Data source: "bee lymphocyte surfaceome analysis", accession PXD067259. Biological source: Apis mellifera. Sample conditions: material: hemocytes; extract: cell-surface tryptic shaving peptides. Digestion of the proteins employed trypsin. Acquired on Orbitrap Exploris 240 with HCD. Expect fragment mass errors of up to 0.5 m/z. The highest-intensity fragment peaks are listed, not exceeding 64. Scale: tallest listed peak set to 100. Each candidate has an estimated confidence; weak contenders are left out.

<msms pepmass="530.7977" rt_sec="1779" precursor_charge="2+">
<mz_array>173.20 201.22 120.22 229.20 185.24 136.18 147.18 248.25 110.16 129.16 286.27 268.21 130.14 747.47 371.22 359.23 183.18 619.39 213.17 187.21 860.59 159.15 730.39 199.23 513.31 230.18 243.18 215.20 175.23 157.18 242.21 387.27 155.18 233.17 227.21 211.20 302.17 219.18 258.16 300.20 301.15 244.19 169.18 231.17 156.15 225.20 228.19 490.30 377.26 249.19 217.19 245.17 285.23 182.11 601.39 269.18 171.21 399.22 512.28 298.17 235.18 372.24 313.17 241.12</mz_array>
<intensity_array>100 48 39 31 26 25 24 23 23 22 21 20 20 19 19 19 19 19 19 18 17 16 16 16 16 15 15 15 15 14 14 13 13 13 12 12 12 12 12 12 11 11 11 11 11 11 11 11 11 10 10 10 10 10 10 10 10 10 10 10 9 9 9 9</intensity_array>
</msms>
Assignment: SLIQELETK
Probability correct: 0.99
Mods: none; Chemical formula: C46H81N11O17; Calculated mass: 1059.5812 Da; Error: -0.3 ppm; Backbone bonds with an ion: 7 of 8; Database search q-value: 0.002; Neutral mass: 1059.581 Da
Peak assignments: 147.18: y1, 248.25: y2, 377.26: y3, 490.30: y4, 619.39: y5, 747.47: y6, 860.59: y7, 201.22: b2, 129.16: y1-H2O, 359.23: y3-H2O, 601.39: y5-H2O, 730.39: y6-NH3, 183.18: b2-H2O, 173.20: a2, 286.27: a3